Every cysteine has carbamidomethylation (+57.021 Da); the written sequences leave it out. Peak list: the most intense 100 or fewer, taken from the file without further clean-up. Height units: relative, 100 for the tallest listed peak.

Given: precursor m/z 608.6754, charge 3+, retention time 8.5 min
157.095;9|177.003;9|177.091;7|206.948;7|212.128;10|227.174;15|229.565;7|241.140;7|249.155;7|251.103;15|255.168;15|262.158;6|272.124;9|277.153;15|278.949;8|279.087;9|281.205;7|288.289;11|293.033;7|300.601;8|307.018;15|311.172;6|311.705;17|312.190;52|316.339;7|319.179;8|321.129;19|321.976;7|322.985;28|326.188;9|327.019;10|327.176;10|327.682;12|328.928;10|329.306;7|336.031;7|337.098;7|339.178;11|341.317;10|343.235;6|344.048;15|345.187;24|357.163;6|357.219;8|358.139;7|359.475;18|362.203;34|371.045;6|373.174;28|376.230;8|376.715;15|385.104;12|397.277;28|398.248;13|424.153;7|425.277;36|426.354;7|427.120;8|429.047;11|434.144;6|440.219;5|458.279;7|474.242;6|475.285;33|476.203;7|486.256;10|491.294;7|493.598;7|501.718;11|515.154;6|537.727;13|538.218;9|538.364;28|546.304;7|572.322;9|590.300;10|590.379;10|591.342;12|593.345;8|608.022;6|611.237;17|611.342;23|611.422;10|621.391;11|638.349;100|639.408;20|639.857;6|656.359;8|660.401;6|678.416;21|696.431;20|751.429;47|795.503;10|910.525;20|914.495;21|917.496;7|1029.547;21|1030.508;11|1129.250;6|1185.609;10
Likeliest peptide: [Acetyl]-LVGIITGVDYLYLTNK
Match confidence: good, 90%
Other candidates: n/a
Chemical formula: C86H138N18O25
Calculated monoisotopic mass: 1823.0081 Da
Error: -2.0 ppm
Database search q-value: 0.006
Protein's organism: Plasmodium falciparum
Neutral mass: 1823.004 Da
Ion assignments: 227.174 a2 | 255.168 b2 | 272.124 internal GVD | 312.190 b3 | 362.203 y3 | 373.174 internal TGVD | 425.277 b4 | 440.219 internal YLY | 475.285 y4 | 538.364 b5 | 621.391 b6-H2O | 638.349 y5 | 639.408 b6 | 678.416 b7-H2O | 696.431 b7 | 751.429 y6 | 795.503 b8 | 910.525 b9 | 914.495 y7 | 1185.609 y10

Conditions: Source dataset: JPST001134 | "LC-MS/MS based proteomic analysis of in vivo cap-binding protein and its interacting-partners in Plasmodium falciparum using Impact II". The sample material stems from Plasmodium falciparum 3D7. Native P. falciparum 3D7 protein extract applied to m7GTP agarose (control: GTP agarose) beads, eluted with m7GTP; eluted proteins digested and analysed by LC-MS/MS on a Bruker impact II QTOF. Experimental condition: strain: 3D7. Proteolysis was carried out with trypsin. Acquired on impact II.